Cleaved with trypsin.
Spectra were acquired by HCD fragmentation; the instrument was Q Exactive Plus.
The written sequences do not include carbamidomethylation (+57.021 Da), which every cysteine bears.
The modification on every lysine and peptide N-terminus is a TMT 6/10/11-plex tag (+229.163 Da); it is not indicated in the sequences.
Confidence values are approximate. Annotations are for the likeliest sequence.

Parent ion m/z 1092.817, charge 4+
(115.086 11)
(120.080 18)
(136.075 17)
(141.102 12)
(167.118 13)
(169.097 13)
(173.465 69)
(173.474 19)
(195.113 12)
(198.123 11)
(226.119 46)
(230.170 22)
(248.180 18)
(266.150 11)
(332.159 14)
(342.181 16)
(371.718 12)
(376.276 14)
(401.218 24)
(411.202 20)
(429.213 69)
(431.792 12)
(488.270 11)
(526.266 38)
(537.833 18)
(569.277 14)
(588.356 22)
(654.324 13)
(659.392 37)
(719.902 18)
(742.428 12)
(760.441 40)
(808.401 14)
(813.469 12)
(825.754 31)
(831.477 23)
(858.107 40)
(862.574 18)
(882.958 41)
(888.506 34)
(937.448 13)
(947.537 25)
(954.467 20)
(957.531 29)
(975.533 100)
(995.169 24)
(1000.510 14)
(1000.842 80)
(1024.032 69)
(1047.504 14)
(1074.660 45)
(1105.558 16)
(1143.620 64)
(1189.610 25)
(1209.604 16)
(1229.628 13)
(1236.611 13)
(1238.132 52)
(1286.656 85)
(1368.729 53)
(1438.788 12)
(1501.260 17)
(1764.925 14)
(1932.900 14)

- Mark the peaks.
  376.276 = y1 +K; 862.574 = y3 +EK; 431.792 = y3++; 1074.660 = y5 +PD; 537.833 = y5++; 1438.788 = y8 +NSY; 719.902 = y8++; 1764.925 = y11 +PND; 882.958 = y11++; 1024.032 = y14++ +PGQ; 1105.558 = y15++ +Y; 1189.610 = y17++ +PA; 1238.132 = y18++ +P; 825.754 = y18+++; 1286.656 = y19++ +P; 858.107 = y19+++; 1000.842 = y23+++; 588.356 = b4; 659.392 = b5 +A; 760.441 = b6 +T; 831.477 = b7 +A; 888.506 = b8 +G; 975.533 = b9 +S; 1143.620 = b11 +PA; 1368.729 = b13 +PQ; 1229.628 = y18-NH3++; 742.428 = b6-H2O; 813.469 = b7-H2O; 957.531 = b9-H2O; 947.537 = a9; 141.102 = PA-CO internal; 167.118 = PP-CO internal; 169.097 = PA internal; 195.113 = PP internal; 198.123 = PQ-CO internal; 226.119 = PQ internal; 266.150 = PAP internal; 332.159 = PFS internal; 342.181 = PPF internal; 429.213 = PPFS internal; 526.266 = PPFSP internal; 654.324 = PQPPFS internal; 120.080 = immonium F; 136.075 = immonium Y; 230.170 = whole tag

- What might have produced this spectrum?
  TASVATAGSPAPQPPFSPPPAYPGQPNDNSYPDEKK
Probability correct: 0.99

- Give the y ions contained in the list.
  y1, y3, y5, y8, y11, y14, y15, y17, y18, y19 and y23.

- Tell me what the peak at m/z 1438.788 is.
  The identity of the m/z 1438.788 peak is y8: the last 8 residues (NSYPDEKK), charge 1+.

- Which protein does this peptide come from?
  Altered inheritance of mitochondria protein 24, mitochondrial (CTHT_0051310, G0SDC7, Chaetomium thermophilum), residues 140 to 175.